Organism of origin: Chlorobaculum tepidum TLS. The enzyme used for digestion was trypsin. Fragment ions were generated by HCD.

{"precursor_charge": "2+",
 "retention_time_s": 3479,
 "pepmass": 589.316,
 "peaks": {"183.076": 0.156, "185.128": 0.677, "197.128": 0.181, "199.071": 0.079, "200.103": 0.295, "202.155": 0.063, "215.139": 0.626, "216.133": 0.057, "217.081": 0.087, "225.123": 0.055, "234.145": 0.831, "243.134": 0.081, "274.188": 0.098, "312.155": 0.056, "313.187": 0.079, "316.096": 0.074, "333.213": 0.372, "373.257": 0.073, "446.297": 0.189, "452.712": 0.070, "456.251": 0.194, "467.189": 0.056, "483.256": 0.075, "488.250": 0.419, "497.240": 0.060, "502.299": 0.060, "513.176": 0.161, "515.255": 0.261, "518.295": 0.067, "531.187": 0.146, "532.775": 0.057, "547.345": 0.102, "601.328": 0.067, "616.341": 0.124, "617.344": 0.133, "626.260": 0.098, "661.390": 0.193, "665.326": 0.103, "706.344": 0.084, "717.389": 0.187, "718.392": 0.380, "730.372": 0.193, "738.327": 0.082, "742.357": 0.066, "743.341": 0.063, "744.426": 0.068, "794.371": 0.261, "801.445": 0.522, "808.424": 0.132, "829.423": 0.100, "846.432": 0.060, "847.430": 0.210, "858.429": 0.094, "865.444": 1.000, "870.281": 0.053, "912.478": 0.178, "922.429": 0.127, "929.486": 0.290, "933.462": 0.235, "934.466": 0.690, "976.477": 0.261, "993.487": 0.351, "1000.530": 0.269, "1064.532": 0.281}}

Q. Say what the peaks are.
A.
234.145: y2
333.213: y3
446.297: y4
547.345: y5
661.390: y6
808.424: y7
865.444: y8
1064.532: y10
532.775: y10^2
185.128: b2
313.187: b3
216.133: y2-H2O
744.426: y7-CH4SO
801.445: y8-CH4SO
847.430: y8-H2O
976.477: y9-NH3
488.250: y9-H2O^2
197.128: int(TL-H2O)
200.103: int(AQ)
215.139: int(TL)

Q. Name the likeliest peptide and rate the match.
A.
1. IAQGM[+15.9949]NTLVSK - 0.99
Likely co-fragmented peptide: ELSETNEVVR, 2+, precursor 588.30. Ions: b2 243.134, y2 274.188, y3 373.257, y4 502.299, y5 616.341, y6 717.389, y7 846.432, y8 933.462